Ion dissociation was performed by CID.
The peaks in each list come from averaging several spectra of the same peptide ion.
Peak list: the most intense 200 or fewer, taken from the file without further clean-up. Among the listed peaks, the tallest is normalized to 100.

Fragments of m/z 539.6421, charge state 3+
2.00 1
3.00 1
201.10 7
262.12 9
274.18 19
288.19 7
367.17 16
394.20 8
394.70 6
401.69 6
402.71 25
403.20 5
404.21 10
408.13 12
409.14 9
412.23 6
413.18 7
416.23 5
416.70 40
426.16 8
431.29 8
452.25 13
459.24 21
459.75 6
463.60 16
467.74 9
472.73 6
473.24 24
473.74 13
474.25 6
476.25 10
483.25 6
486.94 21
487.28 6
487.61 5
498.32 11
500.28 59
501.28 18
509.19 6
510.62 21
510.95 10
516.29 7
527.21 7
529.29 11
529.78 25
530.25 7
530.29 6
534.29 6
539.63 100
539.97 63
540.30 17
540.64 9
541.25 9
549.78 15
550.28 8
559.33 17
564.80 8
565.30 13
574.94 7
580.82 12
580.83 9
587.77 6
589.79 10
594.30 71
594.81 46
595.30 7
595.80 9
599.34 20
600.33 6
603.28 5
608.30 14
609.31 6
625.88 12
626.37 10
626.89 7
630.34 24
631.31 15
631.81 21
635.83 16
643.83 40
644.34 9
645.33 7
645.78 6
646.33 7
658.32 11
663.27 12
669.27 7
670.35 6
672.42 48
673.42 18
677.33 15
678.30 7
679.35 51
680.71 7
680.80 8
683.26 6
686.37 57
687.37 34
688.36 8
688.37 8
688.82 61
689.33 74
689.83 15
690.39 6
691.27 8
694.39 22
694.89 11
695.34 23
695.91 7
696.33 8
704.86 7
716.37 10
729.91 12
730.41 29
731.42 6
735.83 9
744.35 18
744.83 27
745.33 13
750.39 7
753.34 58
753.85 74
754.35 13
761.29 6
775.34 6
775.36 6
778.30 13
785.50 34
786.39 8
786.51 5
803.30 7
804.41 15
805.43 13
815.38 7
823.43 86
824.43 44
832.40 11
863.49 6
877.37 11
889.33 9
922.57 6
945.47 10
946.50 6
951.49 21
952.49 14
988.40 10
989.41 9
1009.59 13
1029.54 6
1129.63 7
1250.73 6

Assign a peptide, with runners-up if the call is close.
1. SAAHLQSHLLEVALK - 99%

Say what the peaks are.
367.17 is b(4), 416.70 is b(8) 2+, 473.24 is b(9) 2+, 473.74 is b(9) 2+ 13C, 474.25 is b(9) 2+ 13C2, 486.94 is y(13) 3+, 487.28 is y(13) 3+ 13C, 487.61 is y(13) 3+ 13C2, 510.62 is y(14) 3+, 510.95 is y(14) 3+ 13C, 529.78 is b(10) 2+, 530.29 is b(10) 2+ 13C, 539.63 is precursor 3+, 539.97 is precursor 3+ 13C, 540.30 is precursor 3+ 13C2, 540.64 is precursor 3+ 13C3, 559.33 is y(5), 594.30 is b(11) 2+, 594.81 is b(11) 2+ 13C, 595.30 is b(11) 2+ 13C2, 595.80 is b(11) 2+ 13C3, 608.30 is b(6), 609.31 is b(6) 13C, 625.88 is y(11) 2+, 626.37 is y(11) 2+ 13C, 643.83 is b(12) 2+, 644.34 is b(12) 2+ 13C, 670.35 is b(13)-H2O 2+, 672.42 is y(6), 673.42 is y(6) 13C, 677.33 is b(7)-H2O, 678.30 is b(7)-NH3, 679.35 is b(13) 2+, 694.39 is y(12) 2+, 694.89 is y(12) 2+ 13C, 695.34 is b(7), 696.33 is b(7) 13C, 729.91 is y(13) 2+, 785.50 is y(7), 786.51 is y(7) 13C, 832.40 is b(8), 945.47 is b(9), 1009.59 is y(9), 1250.73 is y(11)